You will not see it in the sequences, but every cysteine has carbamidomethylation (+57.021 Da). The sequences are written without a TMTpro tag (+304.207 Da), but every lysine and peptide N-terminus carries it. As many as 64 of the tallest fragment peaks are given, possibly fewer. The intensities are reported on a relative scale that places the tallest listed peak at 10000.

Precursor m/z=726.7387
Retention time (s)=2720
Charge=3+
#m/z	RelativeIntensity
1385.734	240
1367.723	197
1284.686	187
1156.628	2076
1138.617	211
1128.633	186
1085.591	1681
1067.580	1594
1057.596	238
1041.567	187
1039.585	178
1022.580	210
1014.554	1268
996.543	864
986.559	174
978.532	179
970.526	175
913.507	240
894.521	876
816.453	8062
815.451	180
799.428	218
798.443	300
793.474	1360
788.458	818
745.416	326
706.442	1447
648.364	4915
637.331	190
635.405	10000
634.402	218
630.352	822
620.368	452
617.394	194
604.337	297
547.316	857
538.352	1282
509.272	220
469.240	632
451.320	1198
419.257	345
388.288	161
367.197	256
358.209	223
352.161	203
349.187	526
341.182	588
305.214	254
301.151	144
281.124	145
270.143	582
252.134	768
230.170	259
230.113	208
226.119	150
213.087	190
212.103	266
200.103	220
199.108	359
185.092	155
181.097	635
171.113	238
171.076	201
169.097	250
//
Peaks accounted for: 635.405 = y3, 816.453 = b5, 648.364 = b3, 1156.628 = b9, 1085.591 = b8, 1067.580 = b8-H2O, 706.442 = y4, 793.474 = y5, 538.352 = y2, 1014.554 = b7, 451.320 = y1, 894.521 = y6, 996.543 = b7-H2O, 547.316 = b2, 630.352 = b3-H2O, 788.458 = a5, 252.134 = int TPA-H2O, 181.097 = int TP-H2O, 469.240 = int PTAAQ, 341.182 = int APTA, 270.143 = int TPA, 620.368 = a3, 199.108 = int TP, 419.257 = b1, 745.416 = b4, 798.443 = b5-H2O, 212.103 = int QT-H2O, 367.197 = int TPAP, 305.214 = tag ion, 169.097 = int PA, 913.507 = b6, 1385.734 = b11, 171.113 = int TP-CO, 1057.596 = a8, 509.272 = int PAPTAA, 200.103 = int AQ, 799.428 = b5-NH3, 1138.617 = b9-H2O, 1022.580 = y7, 230.113 = int QT, 1367.723 = b11-H2O, 617.394 = y3-H2O, 1284.686 = b10, 1128.633 = a9, 986.559 = a7, 185.092 = int PS, 301.151 = int AQT
Proposed peptides:
1) NQTPAPTAAQTSAPSK (confident)
Calculated mass: 2177.1937 Da; Precursor mass error: +0.2 ppm; Intensity explained: 93%; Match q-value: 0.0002; Protein match: Disco-interacting protein 2 homolog B (Dip2b, A0ABK0M0J6); Position in protein: 68-83; Stretches of unproven order: none

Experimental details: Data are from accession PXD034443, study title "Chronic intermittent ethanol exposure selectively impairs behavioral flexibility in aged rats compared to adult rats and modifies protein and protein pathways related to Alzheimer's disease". Derived from Rattus norvegicus. Conditions of this sample: material: hippocampus; time: young adult (8 weeks old at start); tmt mix: ethanol gavage and water gavage rats; fraction: 1. enzyme=trypsin. The measurements were made on Q Exactive HF.